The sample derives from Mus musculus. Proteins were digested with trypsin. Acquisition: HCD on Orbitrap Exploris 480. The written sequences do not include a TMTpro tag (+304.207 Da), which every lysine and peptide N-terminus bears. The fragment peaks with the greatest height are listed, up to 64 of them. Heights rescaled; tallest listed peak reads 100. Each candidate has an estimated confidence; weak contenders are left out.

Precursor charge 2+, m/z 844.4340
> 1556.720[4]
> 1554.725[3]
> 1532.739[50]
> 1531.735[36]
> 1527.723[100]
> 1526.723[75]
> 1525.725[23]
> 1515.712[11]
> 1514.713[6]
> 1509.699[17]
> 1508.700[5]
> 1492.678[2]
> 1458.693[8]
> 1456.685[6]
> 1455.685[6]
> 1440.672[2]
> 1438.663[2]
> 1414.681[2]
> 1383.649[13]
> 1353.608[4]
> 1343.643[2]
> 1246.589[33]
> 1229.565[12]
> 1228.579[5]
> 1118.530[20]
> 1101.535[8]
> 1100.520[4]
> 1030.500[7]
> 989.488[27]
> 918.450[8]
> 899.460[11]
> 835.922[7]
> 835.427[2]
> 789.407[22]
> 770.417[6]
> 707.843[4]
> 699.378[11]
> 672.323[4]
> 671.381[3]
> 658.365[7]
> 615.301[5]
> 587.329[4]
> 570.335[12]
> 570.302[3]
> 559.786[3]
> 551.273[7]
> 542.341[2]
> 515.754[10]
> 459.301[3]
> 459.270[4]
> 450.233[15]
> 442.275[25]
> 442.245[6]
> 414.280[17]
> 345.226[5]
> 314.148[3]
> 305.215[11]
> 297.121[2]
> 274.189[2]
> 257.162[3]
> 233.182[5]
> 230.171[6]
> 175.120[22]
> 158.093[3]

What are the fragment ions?
175.120 (y1 +R); 274.189 (y2 +V); 345.226 (y3 +A); 459.270 (y4 +N); 587.329 (y5 +Q); 658.365 (y6 +A); 789.407 (y7 +M); 918.450 (y8 +E); 989.488 (y9 +A); 1118.530 (y10 +E); 1246.589 (y11 +Q); 442.275 (b1 +H); 570.335 (b2 +Q); 699.378 (b3 +E); 770.417 (b4 +A); 899.460 (b5 +E); 1030.500 (b6 +M); 515.754 (b6^2); 1101.535 (b7 +A); 551.273 (b7^2); 615.301 (b8^2 +Q); 1343.643 (b9 +N); 672.323 (b9^2); 1414.681 (b10 +A); 707.843 (b10^2); 158.093 (y1-NH3); 257.162 (y2-NH3); 442.245 (y4-NH3); 570.302 (y5-NH3); 1100.520 (y10-H2O); 1228.579 (y11-H2O); 1229.565 (y11-NH3); 414.280 (a1); 542.341 (a2); 671.381 (a3); 835.427 (precursor-H2O^2); 835.922 (precursor-NH3^2); 314.148 (AQN internal); 305.215 (cleaved tag)

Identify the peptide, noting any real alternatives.
1. HQEAEMAQNAVR: 0.99